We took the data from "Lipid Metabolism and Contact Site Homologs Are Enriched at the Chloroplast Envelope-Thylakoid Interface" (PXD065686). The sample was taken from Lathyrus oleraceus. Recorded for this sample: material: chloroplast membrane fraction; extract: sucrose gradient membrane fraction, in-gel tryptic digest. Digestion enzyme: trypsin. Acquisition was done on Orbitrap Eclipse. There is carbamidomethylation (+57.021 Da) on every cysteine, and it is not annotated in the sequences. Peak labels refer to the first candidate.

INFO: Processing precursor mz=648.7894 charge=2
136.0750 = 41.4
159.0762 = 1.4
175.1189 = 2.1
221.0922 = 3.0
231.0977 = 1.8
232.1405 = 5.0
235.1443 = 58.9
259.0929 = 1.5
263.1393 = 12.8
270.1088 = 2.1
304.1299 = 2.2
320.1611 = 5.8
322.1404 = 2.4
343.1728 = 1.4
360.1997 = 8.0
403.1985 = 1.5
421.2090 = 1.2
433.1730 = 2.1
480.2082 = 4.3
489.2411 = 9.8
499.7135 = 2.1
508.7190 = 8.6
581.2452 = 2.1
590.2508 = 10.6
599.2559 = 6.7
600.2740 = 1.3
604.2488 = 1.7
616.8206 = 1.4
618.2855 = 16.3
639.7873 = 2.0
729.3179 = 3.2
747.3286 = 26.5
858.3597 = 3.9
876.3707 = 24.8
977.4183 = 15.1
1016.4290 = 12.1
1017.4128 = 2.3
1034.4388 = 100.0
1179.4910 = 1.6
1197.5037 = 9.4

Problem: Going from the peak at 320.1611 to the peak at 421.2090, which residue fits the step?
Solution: The gap is 101.0479, which matches threonine (T), residue mass 101.0477.

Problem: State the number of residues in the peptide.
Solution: The peptide has 11 residues.

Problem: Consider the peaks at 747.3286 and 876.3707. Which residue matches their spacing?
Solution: The two peaks differ by 129.0421; this matches glutamate (E), residue mass 129.0426.

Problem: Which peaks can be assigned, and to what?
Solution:
y1 +R	175.1189
y2 +G	232.1405
y3 +Q	360.1997
y4 +E	489.2411
y5 +E	618.2855
y6 +E	747.3286
y7 +E	876.3707
y8 +T	977.4183
y9 +G	1034.4388
y10 +Y	1197.5037
y10^2+	599.2559
b2 +VY	263.1393
b3 +G	320.1611
b4 +T	421.2090
y3-NH3	343.1728
y5-H2O	600.2740
y6-H2O	729.3179
y7-H2O	858.3597
y8-H2O^2+	480.2082
y9-H2O	1016.4290
y9-NH3	1017.4128
y9-H2O^2+	508.7190
y10-H2O	1179.4910
y10-H2O^2+	590.2508
b4-H2O	403.1985
a2	235.1443
parent-H2O^2+	639.7873
int(GT)	159.0762
int(YG)	221.0922
int(TE)	231.0977
int(EE)	259.0929
int(YGT-H2O)	304.1299
int(YGT)	322.1404
imm Y	136.0750

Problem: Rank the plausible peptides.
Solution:
1. VYGTEEEEQGR (confidence 0.99)

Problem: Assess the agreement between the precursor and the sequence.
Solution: Taking 648.7888 as the calculated m/z, the error equals +1.0 ppm.

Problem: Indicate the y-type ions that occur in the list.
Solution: y1, y2, y3, y4, y5, y6, y7, y8, y9 and y10.